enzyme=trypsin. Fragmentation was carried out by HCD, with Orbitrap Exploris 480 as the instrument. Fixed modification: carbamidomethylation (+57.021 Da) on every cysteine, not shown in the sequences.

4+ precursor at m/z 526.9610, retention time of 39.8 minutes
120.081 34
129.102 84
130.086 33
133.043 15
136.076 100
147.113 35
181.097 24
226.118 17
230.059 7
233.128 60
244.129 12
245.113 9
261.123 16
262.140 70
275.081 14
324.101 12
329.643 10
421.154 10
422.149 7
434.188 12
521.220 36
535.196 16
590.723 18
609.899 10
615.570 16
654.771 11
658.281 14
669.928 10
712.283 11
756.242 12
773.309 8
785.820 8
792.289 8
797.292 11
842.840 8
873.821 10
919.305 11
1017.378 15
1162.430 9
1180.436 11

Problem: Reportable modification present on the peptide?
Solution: No reportable modification.

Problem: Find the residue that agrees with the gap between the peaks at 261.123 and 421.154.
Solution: With a residue mass of 160.031, cysteine (C) with carbamidomethylation matches the gap of 160.031.

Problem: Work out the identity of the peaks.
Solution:
147.113  y1
262.140  y2
434.188  y4
521.220  y5
658.281  y6
329.643  y6++
773.309  y7
1017.378  y9
1180.436  y10
590.723  y10++
654.771  y11++
712.283  y12++
785.820  y13++
842.840  y14++
615.570  y15+++
669.928  y16+++
261.123  b2
421.154  b3
535.196  b4
797.292  b6
129.102  y1-H2O
130.086  y1-NH3
244.129  y2-H2O
245.113  y2-NH3
1162.430  y10-H2O
233.128  a2
275.081  internal CN
324.101  internal YC
422.149  internal CNF
120.081  immonium F
133.043  immonium C(cam)
136.076  immonium Y

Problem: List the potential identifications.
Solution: PYCNFDKYDEDHSGDDK
P(correct): 0.99

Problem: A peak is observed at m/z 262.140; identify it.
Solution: That's y2 at m/z 262.140, in other words the last 2 residues (DK), charge 1+.